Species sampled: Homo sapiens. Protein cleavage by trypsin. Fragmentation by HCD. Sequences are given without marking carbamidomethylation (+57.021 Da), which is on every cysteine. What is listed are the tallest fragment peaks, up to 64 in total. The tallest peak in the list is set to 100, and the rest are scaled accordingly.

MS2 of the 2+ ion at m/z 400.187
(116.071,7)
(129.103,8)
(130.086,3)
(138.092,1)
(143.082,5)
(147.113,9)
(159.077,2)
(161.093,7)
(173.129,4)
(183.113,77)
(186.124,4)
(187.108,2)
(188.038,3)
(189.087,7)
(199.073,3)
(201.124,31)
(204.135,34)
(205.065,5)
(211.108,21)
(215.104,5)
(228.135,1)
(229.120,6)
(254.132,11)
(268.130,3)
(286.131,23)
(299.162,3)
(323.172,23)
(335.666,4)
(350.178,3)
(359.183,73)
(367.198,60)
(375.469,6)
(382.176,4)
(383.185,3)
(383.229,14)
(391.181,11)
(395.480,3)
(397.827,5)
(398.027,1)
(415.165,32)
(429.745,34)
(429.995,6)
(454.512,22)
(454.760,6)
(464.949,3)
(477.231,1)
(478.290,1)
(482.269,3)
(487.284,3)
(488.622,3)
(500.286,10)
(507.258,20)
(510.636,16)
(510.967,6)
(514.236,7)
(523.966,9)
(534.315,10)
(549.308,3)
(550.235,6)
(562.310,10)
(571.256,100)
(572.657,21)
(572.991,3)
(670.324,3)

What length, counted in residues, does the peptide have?
Its length is 7 residues.

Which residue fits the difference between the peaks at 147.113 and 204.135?
The separation is 57.022, consistent with glycine (G) at residue mass 57.021.

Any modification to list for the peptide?
Yes, as follows: oxidation on M4.

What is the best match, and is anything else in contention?
EVGM[Oxidation]YGK - 99%

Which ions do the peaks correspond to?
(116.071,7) unknown
(129.103,8) y1-H2O
(130.086,3) y1-NH3
(138.092,1) unknown
(143.082,5) unknown
(147.113,9) y1
(159.077,2) unknown
(161.093,7) unknown
(173.129,4) unknown
(183.113,77) unknown
(186.124,4) y2-H2O
(187.108,2) y2-NH3
(188.038,3) unknown
(189.087,7) unknown
(199.073,3) unknown
(201.124,31) a2
(204.135,34) y2
(205.065,5) int GM[Oxidation]
(211.108,21) b2-H2O
(215.104,5) unknown
(228.135,1) unknown
(229.120,6) b2
(254.132,11) y5-CH4SO^2
(268.130,3) b3-H2O
(286.131,23) y5^2
(299.162,3) unknown
(323.172,23) unknown
(335.666,4) y6^2
(350.178,3) unknown
(359.183,73) unknown
(367.198,60) y3
(375.469,6) unknown
(382.176,4) unknown
(383.185,3) unknown
(383.229,14) unknown
(391.181,11) parent-H2O^2
(395.480,3) unknown
(397.827,5) unknown
(398.027,1) unknown
(415.165,32) b4-H2O
(429.745,34) unknown
(429.995,6) unknown
(454.512,22) unknown
(454.760,6) unknown
(464.949,3) unknown
(477.231,1) unknown
(478.290,1) unknown
(482.269,3) unknown
(487.284,3) unknown
(488.622,3) unknown
(500.286,10) unknown
(507.258,20) y5-CH4SO
(510.636,16) unknown
(510.967,6) unknown
(514.236,7) y4
(523.966,9) unknown
(534.315,10) unknown
(549.308,3) unknown
(550.235,6) unknown
(562.310,10) unknown
(571.256,100) y5
(572.657,21) unknown
(572.991,3) unknown
(670.324,3) y6